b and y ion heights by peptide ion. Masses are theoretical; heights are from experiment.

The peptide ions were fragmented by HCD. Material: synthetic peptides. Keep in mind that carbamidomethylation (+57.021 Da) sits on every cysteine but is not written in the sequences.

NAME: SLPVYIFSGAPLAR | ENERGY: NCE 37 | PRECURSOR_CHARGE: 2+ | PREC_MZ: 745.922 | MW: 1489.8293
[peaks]
175.119	0.16 y1
201.123	0.08 b2
246.156	0.02 y2
298.176	0.12 b3
359.240	0.01 y3
397.245	0.04 b4
456.293	0.17 y4
527.330	0.06 y5
560.308	0.03 b5
584.352	0.27 y6
671.383	0.48 y7
673.392	0.01 b6
818.452	1.00 y8
931.536	0.49 y9
1094.599	0.63 y10
1193.668	0.10 y11
1290.720	0.12 y12
$$$$

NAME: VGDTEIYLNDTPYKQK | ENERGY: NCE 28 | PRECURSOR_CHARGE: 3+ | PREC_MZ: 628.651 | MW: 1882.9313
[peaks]
147.113	0.07 y1
157.097	0.21 b2
272.124	0.13 b3
275.171	0.06 y2
332.195	0.05 y5^2
373.172	0.06 b4
382.719	0.06 y6^2
403.266	0.04 y3
497.254	0.06 y8^2
502.214	0.06 b5
553.796	0.08 y9^2
566.330	0.02 y4
615.298	0.06 b6
635.327	0.26 y10^2
663.382	0.21 y5
691.869	0.28 y11^2
756.391	0.21 y12^2
764.430	0.10 y6
778.362	0.03 b7
806.914	0.26 y13^2
864.428	0.33 y14^2
879.457	0.06 y7
891.446	0.01 b8
892.939	1.00 y15^2
993.500	0.16 y8
1106.584	0.08 y9
1269.647	0.13 y10
1382.731	0.02 y11
$$$$

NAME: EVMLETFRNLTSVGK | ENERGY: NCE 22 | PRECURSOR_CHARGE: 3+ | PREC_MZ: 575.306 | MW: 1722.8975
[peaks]
147.113	0.01 y1
204.134	0.02 y2
229.118	0.11 b2
302.687	0.01 y6^2
303.203	0.01 y3
360.159	0.02 b3
390.235	0.02 y4
437.759	0.04 y8^2
473.243	0.01 b4
491.282	0.07 y5
511.293	0.09 y9^2
561.817	0.47 y10^2
602.285	0.01 b5
604.366	0.01 y6
626.338	1.00 y11^2
682.880	0.65 y12^2
718.409	0.02 y7
748.401	0.66 y13^2
797.935	0.02 y14^2
$$$$

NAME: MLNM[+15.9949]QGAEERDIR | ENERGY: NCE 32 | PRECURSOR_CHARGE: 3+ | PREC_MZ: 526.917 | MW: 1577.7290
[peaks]
175.119	0.08 y1
245.132	0.13 b2
280.169	0.01 y4^2
288.203	1.00 y2
344.690	0.07 y5^2
359.175	0.05 b3
403.230	0.02 y3
409.212	0.02 y6^2
444.730	0.02 y7^2
473.241	0.16 y8^2
506.210	0.02 b4
537.270	0.16 y9^2
559.331	0.01 y4
610.788	0.17 y10^2
646.274	0.01 b11^2
667.810	0.67 y11^2
688.374	0.02 y5
724.352	0.21 y12^2
945.475	0.01 y8
$$$$

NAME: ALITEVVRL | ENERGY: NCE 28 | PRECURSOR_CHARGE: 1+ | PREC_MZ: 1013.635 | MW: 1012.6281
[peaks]
288.203	0.10 y2
298.213	0.14 b3
399.260	0.13 b4
486.340	0.79 y4
528.303	0.33 b5
627.371	0.64 b6
726.440	0.26 b7
882.541	1.00 b8
$$$$

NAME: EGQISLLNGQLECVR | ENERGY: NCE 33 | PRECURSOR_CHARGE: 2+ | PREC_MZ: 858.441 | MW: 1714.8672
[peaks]
175.119	0.18 y1
187.071	0.01 b2
274.187	0.06 y2
315.130	0.67 b3
428.214	0.08 b4
434.218	0.23 y3
515.246	0.06 b5
563.261	0.19 y4
628.330	0.08 b6
676.345	0.17 y5
804.403	0.09 y6
861.425	0.53 y7
975.468	1.00 y8
1088.552	0.83 y9
1201.636	0.39 y10
1288.668	0.94 y11
1401.752	0.18 y12
$$$$

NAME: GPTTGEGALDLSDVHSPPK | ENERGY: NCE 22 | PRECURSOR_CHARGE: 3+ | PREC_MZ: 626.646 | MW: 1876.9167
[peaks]
155.081	0.26 b2
244.166	0.03 y2
256.129	0.29 b3
332.692	0.05 y6^2
341.218	0.20 y3
357.177	0.14 b4
414.198	0.05 b5
428.250	0.10 y4
433.722	0.04 y8^2
490.264	0.11 y9^2
543.241	0.07 b6
547.777	0.04 y10^2
565.309	0.08 y5
604.320	0.11 y11^2
639.838	0.04 y12^2
664.378	0.03 y6
668.349	0.37 y13^2
671.299	0.03 b8
725.844	0.07 b15^2
732.870	0.24 y14^2
761.381	1.00 y15^2
769.360	0.08 b16^2
779.405	0.06 y7
784.384	0.03 b9
811.905	0.83 y16^2
862.429	0.70 y17^2
866.437	0.16 y8
899.411	0.11 b10
979.521	0.06 y9
1012.495	0.02 b11
1094.548	0.06 y10
1214.554	0.02 b13
$$$$

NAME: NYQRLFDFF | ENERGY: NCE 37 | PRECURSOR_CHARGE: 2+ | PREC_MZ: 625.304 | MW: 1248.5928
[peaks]
166.086	0.31 y1
278.114	0.04 b2
281.640	0.01 b4^2
313.155	0.13 y2
406.172	0.03 b3
562.273	0.16 b4
675.357	0.06 b5
822.426	0.08 b6
844.435	0.05 y6
937.453	1.00 b7
972.494	0.14 y7
1084.521	0.03 b8
1135.557	0.02 y8
$$$$

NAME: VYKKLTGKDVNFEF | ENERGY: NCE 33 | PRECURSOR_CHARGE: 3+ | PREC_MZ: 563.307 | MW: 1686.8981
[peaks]
166.086	1.00 y1
263.139	0.12 b2
295.129	0.04 y2
316.710	0.01 b5^2
367.234	0.01 b6^2
391.234	0.03 b3
442.197	0.01 y3
459.792	0.02 b8^2
517.306	0.07 b9^2
519.329	0.04 b4
566.840	0.14 b10^2
623.861	0.24 b11^2
632.413	0.07 b5
649.343	0.01 y11^2
697.396	0.20 b12^2
713.390	0.02 y12^2
733.461	0.04 b6
761.917	0.08 b13^2
790.482	0.01 b7
794.922	0.01 y13^2
918.577	0.01 b8
1033.604	0.02 b9
1169.584	0.01 y10
1246.715	0.01 b11
$$$$

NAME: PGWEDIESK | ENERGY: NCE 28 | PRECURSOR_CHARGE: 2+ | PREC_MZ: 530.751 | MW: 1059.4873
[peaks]
147.113	0.28 y1
155.081	0.54 b2
234.145	0.76 y2
341.161	0.18 b3
363.187	0.15 y3
453.714	0.11 y7^2
470.203	0.22 b4
476.271	0.35 y4
585.230	0.36 b5
591.298	0.26 y5
698.314	0.10 b6
720.341	0.37 y6
827.357	0.25 b7
906.420	0.50 y7
963.442	1.00 y8
$$$$

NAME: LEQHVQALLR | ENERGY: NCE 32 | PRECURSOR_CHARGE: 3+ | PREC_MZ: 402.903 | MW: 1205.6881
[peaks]
175.119	0.44 y1
201.147	0.01 y3^2
243.134	0.14 b2
254.629	0.02 b4^2
288.203	0.22 y2
350.229	0.01 y6^2
371.193	0.02 b3
401.287	0.32 y3
418.759	0.60 y7^2
472.324	0.55 y4
482.788	0.02 y8^2
508.251	0.06 b4
547.309	0.09 y9^2
600.383	1.00 y5
607.320	0.02 b5
699.451	0.85 y6
735.378	0.01 b6
806.416	0.02 b7
836.510	0.26 y7
919.500	0.01 b8
$$$$